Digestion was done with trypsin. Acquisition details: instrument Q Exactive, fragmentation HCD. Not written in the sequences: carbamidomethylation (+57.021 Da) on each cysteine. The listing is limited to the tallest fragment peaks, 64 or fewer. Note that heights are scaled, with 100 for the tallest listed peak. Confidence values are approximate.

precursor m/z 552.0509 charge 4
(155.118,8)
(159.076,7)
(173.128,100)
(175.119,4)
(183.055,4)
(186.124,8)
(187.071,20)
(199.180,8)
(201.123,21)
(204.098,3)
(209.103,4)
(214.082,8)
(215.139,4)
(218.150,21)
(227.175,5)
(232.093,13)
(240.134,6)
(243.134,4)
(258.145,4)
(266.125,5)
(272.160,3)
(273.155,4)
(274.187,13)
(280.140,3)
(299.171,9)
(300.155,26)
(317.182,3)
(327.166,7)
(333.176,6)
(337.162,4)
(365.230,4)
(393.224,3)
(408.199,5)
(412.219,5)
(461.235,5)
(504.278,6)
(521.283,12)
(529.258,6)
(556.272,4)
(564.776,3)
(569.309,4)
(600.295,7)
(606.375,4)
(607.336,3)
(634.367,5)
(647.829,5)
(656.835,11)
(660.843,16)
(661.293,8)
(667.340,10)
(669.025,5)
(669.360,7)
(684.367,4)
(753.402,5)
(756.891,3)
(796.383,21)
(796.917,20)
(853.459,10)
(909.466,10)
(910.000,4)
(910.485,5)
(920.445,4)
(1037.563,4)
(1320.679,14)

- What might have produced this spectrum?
  TVGELLSGKPADKIEYTEVR [near certain, 99%]

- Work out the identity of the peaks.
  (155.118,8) unassigned
(159.076,7) internal-GE-CO
(173.128,100) a(2)
(175.119,4) y(1)
(183.055,4) unassigned
(186.124,8) internal-GK
(187.071,20) internal-GE
(199.180,8) internal-LL-CO
(201.123,21) b(2)
(204.098,3) unassigned
(209.103,4) unassigned
(214.082,8) unassigned
(215.139,4) internal-EL-CO
(218.150,21) unassigned
(227.175,5) internal-LL
(232.093,13) unassigned
(240.134,6) b(3)-H2O
(243.134,4) internal-EL
(258.145,4) b(3)
(266.125,5) unassigned
(272.160,3) unassigned
(273.155,4) internal-SGK
(274.187,13) y(2)
(280.140,3) unassigned
(299.171,9) unassigned
(300.155,26) internal-GEL
(317.182,3) unassigned
(327.166,7) unassigned
(333.176,6) unassigned
(337.162,4) unassigned
(365.230,4) unassigned
(393.224,3) unassigned
(408.199,5) unassigned
(412.219,5) internal-KPAD
(461.235,5) unassigned
(504.278,6) y(4)
(521.283,12) unassigned
(529.258,6) unassigned
(556.272,4) unassigned
(564.776,3) unassigned
(569.309,4) y(15)+++
(600.295,7) unassigned
(606.375,4) unassigned
(607.336,3) unassigned
(634.367,5) unassigned
(647.829,5) unassigned
(656.835,11) unassigned
(660.843,16) y(11)++
(661.293,8) unassigned
(667.340,10) y(5)
(669.025,5) y(18)+++
(669.360,7) y(18)+++ isotope
(684.367,4) unassigned
(753.402,5) y(13)++
(756.891,3) unassigned
(796.383,21) y(6)
(796.917,20) y(14)++
(853.459,10) y(15)++
(909.466,10) y(7)
(910.000,4) y(16)++
(910.485,5) unassigned
(920.445,4) unassigned
(1037.563,4) y(8)
(1320.679,14) y(11)

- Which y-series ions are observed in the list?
  y1, y2, y4, y5, y6, y7, y8, y11, y13, y14, y15, y16 and y18.

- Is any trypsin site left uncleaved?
  1, on the C-terminal side of K13.

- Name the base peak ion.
  The peak at m/z 173.128 is a(2): the first 2 residues (TV), charge 1+, minus CO.

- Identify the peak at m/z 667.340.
  The signal at m/z 667.340 corresponds to y(5), namely the last 5 residues (YTEVR), charge 1+.